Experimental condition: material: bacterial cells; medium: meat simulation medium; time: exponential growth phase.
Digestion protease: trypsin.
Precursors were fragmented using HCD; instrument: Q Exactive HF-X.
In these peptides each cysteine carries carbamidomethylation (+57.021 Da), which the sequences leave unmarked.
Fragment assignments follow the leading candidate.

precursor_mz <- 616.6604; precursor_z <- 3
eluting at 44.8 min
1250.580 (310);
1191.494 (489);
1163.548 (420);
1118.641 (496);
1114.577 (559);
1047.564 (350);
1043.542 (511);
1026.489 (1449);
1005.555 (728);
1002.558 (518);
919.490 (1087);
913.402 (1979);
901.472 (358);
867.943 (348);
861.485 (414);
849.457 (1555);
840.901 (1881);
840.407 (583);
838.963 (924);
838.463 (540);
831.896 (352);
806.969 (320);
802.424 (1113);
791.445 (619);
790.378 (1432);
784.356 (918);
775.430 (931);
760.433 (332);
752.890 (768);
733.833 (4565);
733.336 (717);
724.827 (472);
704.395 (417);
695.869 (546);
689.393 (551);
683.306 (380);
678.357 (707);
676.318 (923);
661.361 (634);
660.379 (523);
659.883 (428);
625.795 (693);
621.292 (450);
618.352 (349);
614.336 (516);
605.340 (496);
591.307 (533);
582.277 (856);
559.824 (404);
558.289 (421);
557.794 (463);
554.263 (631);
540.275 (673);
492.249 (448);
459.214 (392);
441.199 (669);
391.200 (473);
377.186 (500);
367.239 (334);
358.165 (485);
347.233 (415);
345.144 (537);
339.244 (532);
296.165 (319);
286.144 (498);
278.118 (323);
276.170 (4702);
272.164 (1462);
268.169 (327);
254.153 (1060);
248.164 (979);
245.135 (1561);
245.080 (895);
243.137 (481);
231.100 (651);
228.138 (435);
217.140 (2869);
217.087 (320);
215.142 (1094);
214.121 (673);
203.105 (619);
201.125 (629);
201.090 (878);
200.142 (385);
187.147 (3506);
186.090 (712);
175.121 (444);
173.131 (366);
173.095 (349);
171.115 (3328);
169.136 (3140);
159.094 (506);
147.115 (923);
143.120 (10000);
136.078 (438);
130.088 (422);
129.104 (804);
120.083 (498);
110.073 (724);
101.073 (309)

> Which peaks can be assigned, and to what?
217.140,a2
245.135,b2
849.457,y7
802.424,y14++
248.164,y2
147.115,y1
129.104,y1-H2O
752.890,y13++
110.073,immonium H
540.275,b10-NH3++
1114.577,y10
695.869,y12++
614.336,y11++
1043.542,y9
557.794,y10++
136.078,immonium Y
130.088,y1-NH3
347.233,y3
867.943,y15++
101.073,immonium Q

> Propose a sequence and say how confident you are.
LMVNYLAGHPYQNVTK (0.99)